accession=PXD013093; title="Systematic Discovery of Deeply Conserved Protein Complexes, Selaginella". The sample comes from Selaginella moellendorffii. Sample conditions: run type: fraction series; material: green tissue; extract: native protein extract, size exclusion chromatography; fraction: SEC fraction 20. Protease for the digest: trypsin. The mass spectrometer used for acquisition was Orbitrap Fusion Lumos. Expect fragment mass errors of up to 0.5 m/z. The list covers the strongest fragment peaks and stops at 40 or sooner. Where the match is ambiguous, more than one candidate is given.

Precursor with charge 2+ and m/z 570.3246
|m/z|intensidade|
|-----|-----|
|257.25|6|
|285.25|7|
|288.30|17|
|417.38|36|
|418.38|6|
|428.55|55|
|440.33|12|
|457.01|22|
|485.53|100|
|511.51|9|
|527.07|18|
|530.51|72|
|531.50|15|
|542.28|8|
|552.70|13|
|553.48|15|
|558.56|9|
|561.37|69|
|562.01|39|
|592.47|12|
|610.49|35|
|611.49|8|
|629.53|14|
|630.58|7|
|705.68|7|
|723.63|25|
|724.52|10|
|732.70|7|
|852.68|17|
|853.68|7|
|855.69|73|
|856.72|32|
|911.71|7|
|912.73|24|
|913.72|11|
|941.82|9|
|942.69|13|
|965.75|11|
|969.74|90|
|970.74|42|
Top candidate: GLGGPEVLELR, 0.99
Calculated monoisotopic mass: 1138.6346 Da; Error: +0.0 ppm; Explained intensity: 85%; Order taken from the database: P5-E6
Explained peaks: 257.25 a4, 285.25 b4, 288.30 y2, 417.38 y3, 418.38 y3 isotope, 428.55 y7^2, 457.01 y8^2, 485.53 y9^2, 511.51 b6, 530.51 y4, 531.50 y4 isotope, 542.28 y10^2, 561.37 p-H2O^2, 592.47 b7-H2O, 610.49 b7, 629.53 y5, 630.58 y5 isotope, 705.68 b8-H2O, 723.63 b8, 724.52 b8 isotope, 852.68 b9, 853.68 b9 isotope, 855.69 y7, 856.72 y7 isotope, 912.73 y8, 913.72 y8 isotope, 965.75 b10, 969.74 y9, 970.74 y9 isotope